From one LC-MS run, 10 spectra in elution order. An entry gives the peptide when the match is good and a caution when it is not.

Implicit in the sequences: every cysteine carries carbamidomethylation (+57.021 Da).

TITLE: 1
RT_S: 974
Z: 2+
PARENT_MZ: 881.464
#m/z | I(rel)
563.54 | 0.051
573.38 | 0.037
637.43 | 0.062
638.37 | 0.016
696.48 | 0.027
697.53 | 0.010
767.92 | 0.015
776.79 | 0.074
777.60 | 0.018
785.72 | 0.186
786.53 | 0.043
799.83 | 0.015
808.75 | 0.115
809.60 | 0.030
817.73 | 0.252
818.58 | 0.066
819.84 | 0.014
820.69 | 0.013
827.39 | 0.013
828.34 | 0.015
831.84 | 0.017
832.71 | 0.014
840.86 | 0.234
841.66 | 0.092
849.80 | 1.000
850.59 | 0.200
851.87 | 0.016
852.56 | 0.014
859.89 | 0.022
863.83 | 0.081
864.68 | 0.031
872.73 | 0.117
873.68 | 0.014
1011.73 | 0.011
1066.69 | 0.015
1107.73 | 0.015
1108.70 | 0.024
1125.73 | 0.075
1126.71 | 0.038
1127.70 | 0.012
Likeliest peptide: RPVITERSADLM(+15.99)TEK (90%)
Theoretical neutral mass: 1760.9091 Da
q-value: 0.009
Peak labels: 563.54 = b10++; 637.43 = y5; 638.37 = y5 13C; 696.48 = b6; 697.53 = b6 13C; 808.75 = b14++; 872.73 = prec-H2O++; 1108.70 = b10-NH3; 1125.73 = b10; 1126.71 = b10 13C

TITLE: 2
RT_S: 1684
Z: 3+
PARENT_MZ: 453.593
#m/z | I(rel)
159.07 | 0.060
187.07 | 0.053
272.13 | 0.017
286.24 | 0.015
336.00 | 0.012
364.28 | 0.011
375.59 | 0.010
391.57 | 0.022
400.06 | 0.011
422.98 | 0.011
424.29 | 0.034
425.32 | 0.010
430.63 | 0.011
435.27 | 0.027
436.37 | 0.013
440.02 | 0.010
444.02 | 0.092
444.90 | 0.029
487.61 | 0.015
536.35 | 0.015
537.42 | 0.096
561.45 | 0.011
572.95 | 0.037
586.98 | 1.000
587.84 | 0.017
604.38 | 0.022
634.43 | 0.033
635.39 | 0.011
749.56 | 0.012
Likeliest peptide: SVVVRTLDIGGDK (90%)
Theoretical neutral mass: 1357.7565 Da
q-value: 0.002
Peak labels: 159.07 = a2; 187.07 = b2; 537.42 = y10++; 586.98 = y11++; 604.38 = y6

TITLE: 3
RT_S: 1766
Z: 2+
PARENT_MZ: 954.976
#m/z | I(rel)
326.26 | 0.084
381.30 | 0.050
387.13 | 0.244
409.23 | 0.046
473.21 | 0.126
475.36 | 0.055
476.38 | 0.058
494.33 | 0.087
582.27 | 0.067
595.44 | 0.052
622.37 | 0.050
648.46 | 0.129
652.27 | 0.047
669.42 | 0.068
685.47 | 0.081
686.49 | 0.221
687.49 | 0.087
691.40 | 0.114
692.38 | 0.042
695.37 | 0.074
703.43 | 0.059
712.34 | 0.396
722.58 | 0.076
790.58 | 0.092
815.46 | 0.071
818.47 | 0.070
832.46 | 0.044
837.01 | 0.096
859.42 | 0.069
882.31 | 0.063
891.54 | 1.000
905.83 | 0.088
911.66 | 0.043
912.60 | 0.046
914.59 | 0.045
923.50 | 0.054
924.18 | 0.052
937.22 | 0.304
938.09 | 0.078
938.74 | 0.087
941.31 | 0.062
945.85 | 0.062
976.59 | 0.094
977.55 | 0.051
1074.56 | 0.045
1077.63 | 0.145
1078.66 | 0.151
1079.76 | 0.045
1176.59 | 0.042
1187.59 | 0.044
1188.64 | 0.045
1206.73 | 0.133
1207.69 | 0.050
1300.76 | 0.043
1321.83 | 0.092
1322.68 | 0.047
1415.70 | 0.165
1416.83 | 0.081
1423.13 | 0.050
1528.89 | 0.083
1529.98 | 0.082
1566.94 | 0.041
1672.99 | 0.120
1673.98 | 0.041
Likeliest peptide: TMQNLEIELQSQLSM(+15.99)K (50%)
Peak labels: 381.30 = y3; 475.36 = b4; 494.33 = y4; 622.37 = y5; 691.40 = y6-H2O; 1321.83 = y11; 1322.68 = y11 13C; 1415.70 = b12; 1416.83 = b12 13C; 1528.89 = b13; 1529.98 = b13 13C

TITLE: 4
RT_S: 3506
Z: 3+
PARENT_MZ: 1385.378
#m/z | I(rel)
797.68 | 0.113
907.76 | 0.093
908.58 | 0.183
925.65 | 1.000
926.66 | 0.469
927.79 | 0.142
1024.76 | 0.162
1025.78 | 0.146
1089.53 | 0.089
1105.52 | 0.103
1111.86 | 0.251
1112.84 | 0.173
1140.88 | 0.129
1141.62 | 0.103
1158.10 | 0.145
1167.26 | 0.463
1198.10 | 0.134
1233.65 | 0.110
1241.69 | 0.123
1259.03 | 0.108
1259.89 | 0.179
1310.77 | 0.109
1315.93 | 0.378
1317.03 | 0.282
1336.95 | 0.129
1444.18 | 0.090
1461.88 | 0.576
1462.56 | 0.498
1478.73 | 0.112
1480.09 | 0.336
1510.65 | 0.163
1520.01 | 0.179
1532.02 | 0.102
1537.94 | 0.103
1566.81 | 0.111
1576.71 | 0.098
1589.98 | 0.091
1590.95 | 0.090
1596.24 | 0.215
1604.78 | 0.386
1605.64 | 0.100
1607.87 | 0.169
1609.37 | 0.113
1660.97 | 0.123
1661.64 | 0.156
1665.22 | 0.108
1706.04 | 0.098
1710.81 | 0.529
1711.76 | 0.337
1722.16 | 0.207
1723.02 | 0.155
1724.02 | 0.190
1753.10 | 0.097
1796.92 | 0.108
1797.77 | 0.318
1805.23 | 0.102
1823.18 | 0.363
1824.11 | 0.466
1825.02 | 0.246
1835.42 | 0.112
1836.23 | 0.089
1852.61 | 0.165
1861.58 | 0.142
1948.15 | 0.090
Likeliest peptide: YTGLEGDVLGIDRFGASAPGETIINEYGFSVPNVVNRVK (90%)
Theoretical neutral mass: 4153.1120 Da
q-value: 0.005
Peak labels: 797.68 = b15++; 907.76 = y8-H2O; 925.65 = y8; 926.66 = y8 13C; 1024.76 = y9; 1111.86 = y10; 1112.84 = y10 13C; 1198.10 = y34+++; 1233.65 = b12; 1259.03 = y11; 1315.93 = y12; 1317.03 = y12 13C; 1336.95 = b38+++; 1589.98 = y14-H2O; 1590.95 = y14-H2O 13C; 1607.87 = y14; 1722.16 = y15; 1723.02 = y15 13C; 1724.02 = a17; 1823.18 = b18; 1824.11 = b18 13C; 1948.15 = y17

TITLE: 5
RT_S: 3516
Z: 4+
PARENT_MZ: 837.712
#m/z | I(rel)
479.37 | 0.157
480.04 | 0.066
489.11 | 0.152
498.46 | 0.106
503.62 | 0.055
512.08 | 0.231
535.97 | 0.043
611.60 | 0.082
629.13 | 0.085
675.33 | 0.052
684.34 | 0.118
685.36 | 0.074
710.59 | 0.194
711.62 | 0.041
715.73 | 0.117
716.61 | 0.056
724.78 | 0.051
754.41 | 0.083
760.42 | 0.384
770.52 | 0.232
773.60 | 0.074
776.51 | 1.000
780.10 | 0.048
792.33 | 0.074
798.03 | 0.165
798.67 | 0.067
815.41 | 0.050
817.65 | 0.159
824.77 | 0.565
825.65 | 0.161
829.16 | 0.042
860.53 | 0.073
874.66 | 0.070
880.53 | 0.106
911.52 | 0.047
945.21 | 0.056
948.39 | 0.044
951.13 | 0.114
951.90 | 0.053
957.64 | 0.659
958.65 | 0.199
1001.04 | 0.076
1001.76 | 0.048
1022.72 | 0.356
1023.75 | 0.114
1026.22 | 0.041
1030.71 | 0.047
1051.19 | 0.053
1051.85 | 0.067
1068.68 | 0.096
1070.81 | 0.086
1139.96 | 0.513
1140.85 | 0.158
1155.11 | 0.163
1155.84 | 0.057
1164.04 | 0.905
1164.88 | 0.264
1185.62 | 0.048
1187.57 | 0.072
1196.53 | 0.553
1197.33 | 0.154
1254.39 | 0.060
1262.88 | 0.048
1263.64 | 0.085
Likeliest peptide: RLIDIVNPTPQTVDALM(+15.99)RLDLPSGVDIEIK (99%)
Theoretical neutral mass: 3346.8170 Da
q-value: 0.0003
Peak labels: 479.37 = y9++; 498.46 = b4; 512.08 = b9++; 535.97 = y10++; 611.60 = b5; 684.34 = b18+++; 710.59 = b6; 711.62 = b6 13C; 760.42 = b20+++; 773.60 = y7; 776.51 = y21+++; 798.03 = b21+++; 817.65 = b15++; 824.77 = b7; 825.65 = b7 13C; 860.53 = y8; 880.53 = y24+++; 951.13 = y17++ or y26+++; 957.64 = y9; 958.65 = y9 13C; 1022.72 = b9; 1023.75 = b9 13C; 1051.19 = y19++; 1070.81 = y10; 1139.96 = b20++; 1164.04 = y21++; 1185.62 = y11; 1196.53 = b21++; 1262.88 = y23++

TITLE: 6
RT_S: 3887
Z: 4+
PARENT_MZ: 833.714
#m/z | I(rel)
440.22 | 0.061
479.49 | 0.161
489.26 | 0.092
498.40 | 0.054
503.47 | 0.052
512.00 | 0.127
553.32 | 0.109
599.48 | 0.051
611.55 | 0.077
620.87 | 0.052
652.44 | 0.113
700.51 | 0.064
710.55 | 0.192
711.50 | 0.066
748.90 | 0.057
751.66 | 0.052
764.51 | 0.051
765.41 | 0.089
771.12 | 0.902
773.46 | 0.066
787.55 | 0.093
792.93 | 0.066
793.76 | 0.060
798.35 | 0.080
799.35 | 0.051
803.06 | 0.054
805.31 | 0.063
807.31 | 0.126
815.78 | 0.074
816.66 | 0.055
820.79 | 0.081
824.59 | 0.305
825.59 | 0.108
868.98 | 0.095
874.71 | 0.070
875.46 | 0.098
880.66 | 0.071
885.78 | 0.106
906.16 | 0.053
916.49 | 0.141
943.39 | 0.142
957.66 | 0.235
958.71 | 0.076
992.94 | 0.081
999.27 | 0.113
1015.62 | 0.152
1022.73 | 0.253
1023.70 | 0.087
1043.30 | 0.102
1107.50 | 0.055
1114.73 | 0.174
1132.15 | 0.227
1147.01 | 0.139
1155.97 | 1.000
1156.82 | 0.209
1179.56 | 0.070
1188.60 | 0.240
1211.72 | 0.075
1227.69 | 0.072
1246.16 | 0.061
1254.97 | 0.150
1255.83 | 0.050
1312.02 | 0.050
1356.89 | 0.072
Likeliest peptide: RLIDIVNPTPQTVDALMRLDLPSGVDIEIK (90%)
Theoretical neutral mass: 3330.8221 Da
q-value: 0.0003
Peak labels: 479.49 = y9++; 498.40 = b4; 512.00 = b9++; 599.48 = y5-H2O; 611.55 = b5; 710.55 = b6; 711.50 = b6 13C; 771.12 = y21+++; 773.46 = y7; 824.59 = b7; 825.59 = b7 13C; 885.78 = y16++; 943.39 = y17++; 957.66 = y9; 958.71 = y9 13C; 992.94 = y18++; 1022.73 = b9; 1023.70 = b9 13C; 1043.30 = y19++; 1107.50 = y20++; 1155.97 = y21++; 1188.60 = b21++; 1254.97 = y23++; 1312.02 = y24++

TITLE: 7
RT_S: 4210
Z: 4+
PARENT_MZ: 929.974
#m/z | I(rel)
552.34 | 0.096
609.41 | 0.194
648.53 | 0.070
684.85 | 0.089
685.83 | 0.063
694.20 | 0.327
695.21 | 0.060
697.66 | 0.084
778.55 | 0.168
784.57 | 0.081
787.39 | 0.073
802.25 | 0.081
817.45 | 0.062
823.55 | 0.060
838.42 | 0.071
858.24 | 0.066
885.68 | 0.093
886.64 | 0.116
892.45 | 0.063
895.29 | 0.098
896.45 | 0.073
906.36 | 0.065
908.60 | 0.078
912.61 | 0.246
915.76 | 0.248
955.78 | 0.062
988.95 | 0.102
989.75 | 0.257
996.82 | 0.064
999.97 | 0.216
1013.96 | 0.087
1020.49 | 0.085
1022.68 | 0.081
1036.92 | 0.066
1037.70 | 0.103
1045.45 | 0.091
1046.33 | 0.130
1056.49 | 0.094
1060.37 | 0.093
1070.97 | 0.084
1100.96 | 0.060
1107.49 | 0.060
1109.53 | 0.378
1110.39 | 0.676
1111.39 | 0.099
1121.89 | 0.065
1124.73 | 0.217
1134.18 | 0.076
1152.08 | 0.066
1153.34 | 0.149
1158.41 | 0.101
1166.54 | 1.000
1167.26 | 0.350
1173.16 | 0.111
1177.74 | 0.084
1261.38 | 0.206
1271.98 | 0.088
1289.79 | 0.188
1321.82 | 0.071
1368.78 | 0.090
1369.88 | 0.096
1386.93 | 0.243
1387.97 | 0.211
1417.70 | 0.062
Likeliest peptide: LGANAILGVSM(+15.99)ACARAAADFLQIPLYQYLGGFNSK (90%)
Theoretical neutral mass: 3715.8855 Da
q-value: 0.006
Peak labels: 552.34 = y5; 609.41 = y6; 694.20 = y12++; 858.24 = b18++; 885.68 = y8; 892.45 = y24+++; 915.76 = b19++; 988.95 = b20++; 1037.70 = y18++; 1109.53 = b22++; 1166.54 = b23++; 1289.79 = y11; 1368.78 = y12-H2O; 1386.93 = y12; 1387.97 = y12 13C

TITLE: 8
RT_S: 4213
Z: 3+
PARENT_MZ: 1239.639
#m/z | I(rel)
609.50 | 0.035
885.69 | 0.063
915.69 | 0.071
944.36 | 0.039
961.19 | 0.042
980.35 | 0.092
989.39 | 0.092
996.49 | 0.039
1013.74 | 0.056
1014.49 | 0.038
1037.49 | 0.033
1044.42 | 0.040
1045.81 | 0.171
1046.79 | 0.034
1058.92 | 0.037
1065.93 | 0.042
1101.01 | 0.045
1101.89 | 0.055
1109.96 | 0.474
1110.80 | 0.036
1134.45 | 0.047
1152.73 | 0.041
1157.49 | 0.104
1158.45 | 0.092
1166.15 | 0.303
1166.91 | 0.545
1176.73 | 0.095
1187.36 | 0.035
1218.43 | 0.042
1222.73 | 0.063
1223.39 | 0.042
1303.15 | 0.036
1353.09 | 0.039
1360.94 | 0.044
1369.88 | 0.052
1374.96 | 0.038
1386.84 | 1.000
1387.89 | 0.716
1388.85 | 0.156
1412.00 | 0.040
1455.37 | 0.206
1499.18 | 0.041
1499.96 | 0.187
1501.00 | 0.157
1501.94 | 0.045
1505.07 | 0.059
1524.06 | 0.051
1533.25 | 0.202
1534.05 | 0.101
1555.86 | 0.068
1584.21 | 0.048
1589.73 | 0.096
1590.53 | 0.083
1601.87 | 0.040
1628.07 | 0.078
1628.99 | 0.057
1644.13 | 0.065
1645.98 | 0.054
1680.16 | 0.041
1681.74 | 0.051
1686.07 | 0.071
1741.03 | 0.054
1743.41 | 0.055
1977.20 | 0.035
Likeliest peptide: LGANAILGVSM(+15.99)ACARAAADFLQIPLYQYLGGFNSK (90%)
Theoretical neutral mass: 3715.8855 Da
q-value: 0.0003
Peak labels: 609.50 = y6; 885.69 = y8; 915.69 = b19++; 980.35 = b20-H2O++; 989.39 = b20++; 1013.74 = y9; 1045.81 = b21++; 1109.96 = b22++; 1157.49 = b23-H2O++; 1166.15 = b23++; 1176.73 = y10; 1353.09 = b26++; 1369.88 = y12-NH3; 1386.84 = y12; 1387.89 = y12 13C; 1499.96 = y13; 1501.00 = y13 13C; 1501.94 = b15; 1524.06 = y28-H2O++; 1533.25 = y28++; 1555.86 = b16-NH3; 1589.73 = y29++; 1628.07 = y14; 1628.99 = y14 13C; 1644.13 = b17; 1645.98 = y30++; 1681.74 = y31++; 1741.03 = y15; 1977.20 = b20

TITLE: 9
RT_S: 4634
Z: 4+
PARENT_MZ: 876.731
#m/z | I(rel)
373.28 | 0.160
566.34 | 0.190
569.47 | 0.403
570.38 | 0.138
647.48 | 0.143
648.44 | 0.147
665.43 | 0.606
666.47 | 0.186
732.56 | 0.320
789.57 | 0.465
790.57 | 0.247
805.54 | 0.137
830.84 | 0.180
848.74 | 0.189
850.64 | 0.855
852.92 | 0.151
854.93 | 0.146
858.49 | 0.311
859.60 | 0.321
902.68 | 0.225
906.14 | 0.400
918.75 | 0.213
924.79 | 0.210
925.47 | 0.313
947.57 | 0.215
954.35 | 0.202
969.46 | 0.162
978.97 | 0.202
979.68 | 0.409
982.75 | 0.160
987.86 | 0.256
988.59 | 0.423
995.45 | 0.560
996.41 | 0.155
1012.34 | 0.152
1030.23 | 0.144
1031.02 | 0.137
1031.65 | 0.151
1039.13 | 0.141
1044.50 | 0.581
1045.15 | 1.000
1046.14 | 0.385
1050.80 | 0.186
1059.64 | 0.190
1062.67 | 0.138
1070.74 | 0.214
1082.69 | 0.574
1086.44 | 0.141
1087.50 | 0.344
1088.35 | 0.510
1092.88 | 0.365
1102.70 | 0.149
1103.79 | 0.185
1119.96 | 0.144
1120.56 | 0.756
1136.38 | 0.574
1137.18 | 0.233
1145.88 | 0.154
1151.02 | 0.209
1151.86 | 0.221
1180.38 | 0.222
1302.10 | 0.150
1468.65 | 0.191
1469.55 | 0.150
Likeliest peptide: QAGVPIVPGSQGIIENVEEAVSLANEIGYPVIIK (90%)
Theoretical neutral mass: 3502.8923 Da
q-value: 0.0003
Peak labels: 373.28 = y3; 566.34 = b6; 569.47 = y5; 570.38 = y5 13C; 647.48 = b7-H2O; 648.44 = b7-NH3; 665.43 = b7; 666.47 = b7 13C; 732.56 = y6; 789.57 = y7; 790.57 = y7 13C; 830.84 = b17++; 858.49 = y16++; 902.68 = y8; 995.45 = b20++; 1031.65 = y9; 1044.50 = b21++; 1088.35 = b22++; 1151.02 = y21++; 1180.38 = b24++; 1468.65 = b29++

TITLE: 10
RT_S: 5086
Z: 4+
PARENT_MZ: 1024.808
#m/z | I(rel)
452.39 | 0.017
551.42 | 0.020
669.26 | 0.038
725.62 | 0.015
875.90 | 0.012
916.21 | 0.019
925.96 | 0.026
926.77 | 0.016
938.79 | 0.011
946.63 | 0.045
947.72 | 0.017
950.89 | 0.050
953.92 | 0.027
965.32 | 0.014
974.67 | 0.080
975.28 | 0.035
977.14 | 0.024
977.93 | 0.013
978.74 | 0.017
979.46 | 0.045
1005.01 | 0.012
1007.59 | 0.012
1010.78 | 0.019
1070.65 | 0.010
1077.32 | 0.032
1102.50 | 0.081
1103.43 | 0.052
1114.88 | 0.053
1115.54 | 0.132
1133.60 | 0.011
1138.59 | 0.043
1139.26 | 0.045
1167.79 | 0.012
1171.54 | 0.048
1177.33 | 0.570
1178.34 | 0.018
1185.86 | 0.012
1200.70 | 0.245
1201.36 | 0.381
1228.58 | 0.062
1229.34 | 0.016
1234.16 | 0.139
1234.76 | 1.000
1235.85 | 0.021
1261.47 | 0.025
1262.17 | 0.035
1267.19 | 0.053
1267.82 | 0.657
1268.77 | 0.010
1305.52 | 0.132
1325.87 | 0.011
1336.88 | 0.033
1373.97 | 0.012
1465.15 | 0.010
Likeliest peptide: ALIVTADANEAVALSARNIPGVTVVEANGINVLDVVNHEK (90%)
Theoretical neutral mass: 4095.1964 Da
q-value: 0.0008
Peak labels: 551.42 = b6-H2O; 977.14 = y28+++; 1102.50 = y21++; 1114.88 = y32+++; 1115.54 = b23-H2O++; 1138.59 = y33+++; 1200.70 = y35+++; 1234.16 = y36+++; 1267.19 = y37+++

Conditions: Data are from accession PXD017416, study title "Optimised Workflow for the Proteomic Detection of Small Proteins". Taxonomy: Bacillus subtilis subsp. subtilis str. 168. Sample conditions: strain: 168 trp+; material: cells (intracellular proteins); extract: Lys-C digest; method: LTQ Orbitrap Elite, CID. Fragmented using CID. Fragments were measured at unit resolution, so match them within 0.5 m/z.